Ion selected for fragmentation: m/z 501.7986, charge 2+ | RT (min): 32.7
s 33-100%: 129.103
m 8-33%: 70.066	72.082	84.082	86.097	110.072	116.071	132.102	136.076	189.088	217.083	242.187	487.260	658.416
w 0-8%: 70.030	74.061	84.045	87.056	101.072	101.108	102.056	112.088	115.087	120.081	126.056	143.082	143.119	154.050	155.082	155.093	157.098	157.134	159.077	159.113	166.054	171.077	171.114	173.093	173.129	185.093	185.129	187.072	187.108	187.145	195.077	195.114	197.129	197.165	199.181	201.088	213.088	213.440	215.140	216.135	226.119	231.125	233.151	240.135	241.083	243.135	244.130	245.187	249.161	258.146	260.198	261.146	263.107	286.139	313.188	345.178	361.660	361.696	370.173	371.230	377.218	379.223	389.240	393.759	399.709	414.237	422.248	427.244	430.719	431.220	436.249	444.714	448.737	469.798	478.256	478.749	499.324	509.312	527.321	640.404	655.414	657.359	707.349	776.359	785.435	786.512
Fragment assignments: {"70.066": "imm. P", "74.061": "imm. T", "84.045": "imm. E-H2O", "84.082": "imm. K-NH3", "86.097": "imm. L/I", "101.108": "imm. K", "102.056": "imm. E", "132.102": "y1", "189.088": "a2", "217.083": "b2", "245.187": "y2", "313.188": "int(KPS)", "345.178": "b3", "393.759": "y7++", "414.237": "int(PSKT)", "427.244": "b8-H2O++", "436.249": "b8++", "527.321": "int(PSKTL)", "640.404": "y6-H2O", "657.359": "b6", "658.416": "y6", "786.512": "y7"}
Matches: {"SEKPSKTLL": "98%"}
Modifications: none | Monoisotopic mass: 1001.5757 Da | Mass error: +6.9 ppm | Intensity explained: 36% | Cleavages seen: 5 of 8 | Source protein: Zinc finger RNA-binding protein (ZFR, Q96KR1) | Protein positions: 813-821 | Protein's organism: Homo sapiens | Neutral mass: 1001.583 Da

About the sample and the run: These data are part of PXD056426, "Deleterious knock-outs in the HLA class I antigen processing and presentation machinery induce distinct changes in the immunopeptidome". The sample analysed here came from Homo sapiens. Recorded for this sample: strain: HAP1; material: cultured cells; extract: HLA class I immunopeptides (W6/32 immunoprecipitation). Enzyme: none (no digestion step). Fragmentation was carried out by HCD, with Q Exactive HF as the instrument.